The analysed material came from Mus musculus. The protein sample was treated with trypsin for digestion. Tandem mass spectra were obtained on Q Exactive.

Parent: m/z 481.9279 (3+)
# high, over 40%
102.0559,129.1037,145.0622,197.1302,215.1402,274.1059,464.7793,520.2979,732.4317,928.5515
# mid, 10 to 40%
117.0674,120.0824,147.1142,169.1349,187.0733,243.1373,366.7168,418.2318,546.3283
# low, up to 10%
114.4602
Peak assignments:
102.0559,immonium E
117.0674,a2
129.1037,y1-H2O
145.0622,b2
147.1142,y1
169.1349,PV-CO internal
187.0733,GE internal
197.1302,PV internal
215.1402,EI-CO internal
243.1373,EI internal
274.1059,b3
366.7168,y7^2
418.2318,y4
464.7793,y9^2
520.2979,y10-H2O^2
546.3283,y5
732.4317,y7
928.5515,y9
Leading candidate: SGEIEPVSVKVGDK - very high
PTMs: none
Monoisotopic mass: 1442.7617 Da
Precursor error: +0.1 ppm
Matched intensity: 97%
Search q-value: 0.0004
Stretches of unproven order: S1-G2, I4-E5, P6-V7, S8-V9, V11-D13